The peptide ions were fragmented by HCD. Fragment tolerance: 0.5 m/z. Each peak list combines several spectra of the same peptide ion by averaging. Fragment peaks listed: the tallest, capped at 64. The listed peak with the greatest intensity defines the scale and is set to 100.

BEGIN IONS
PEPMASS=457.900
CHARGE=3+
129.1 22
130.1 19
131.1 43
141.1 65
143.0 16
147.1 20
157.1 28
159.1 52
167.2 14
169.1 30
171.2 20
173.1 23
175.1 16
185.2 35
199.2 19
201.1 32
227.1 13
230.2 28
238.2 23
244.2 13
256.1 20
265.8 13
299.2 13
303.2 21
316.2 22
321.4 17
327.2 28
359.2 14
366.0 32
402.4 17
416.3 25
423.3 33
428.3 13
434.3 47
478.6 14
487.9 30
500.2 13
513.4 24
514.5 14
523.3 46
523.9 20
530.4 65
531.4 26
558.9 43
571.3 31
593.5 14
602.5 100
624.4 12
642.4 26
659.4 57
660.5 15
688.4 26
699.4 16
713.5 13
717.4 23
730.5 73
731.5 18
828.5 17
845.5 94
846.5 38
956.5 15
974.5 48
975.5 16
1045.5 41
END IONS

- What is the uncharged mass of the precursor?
  The neutral mass is 1370.678 Da, from (m/z − 1.00728) × 3.

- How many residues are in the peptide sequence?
  13 residues.

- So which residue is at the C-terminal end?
  Lysine, K.

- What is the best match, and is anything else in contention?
    APSAAEDAENIRK 99%

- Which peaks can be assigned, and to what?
  a2 = 141.1, y1 = 147.1, b2 = 169.1, b3 = 256.1, y4++ = 265.8, a4 = 299.2, y2 = 303.2, b4 = 327.2, y6++ = 366.0, y3 = 416.3, y7++ = 423.3, y12+++ = 434.3, y8++ = 487.9, y4-NH3 = 513.4, y9++ = 523.3, y4 = 530.4, y4 iso1 = 531.4, y10++ = 558.9, y11-H2O++ = 593.5, y11++ = 602.5, y5 = 659.4, y5 iso1 = 660.5, b8 or y6-NH3 = 713.5, y6 = 730.5, y6 iso1 = 731.5, y7-NH3 = 828.5, y7 = 845.5, y7 iso1 = 846.5, b10 or y8-H2O = 956.5, y8 = 974.5, y8 iso1 = 975.5, y9 = 1045.5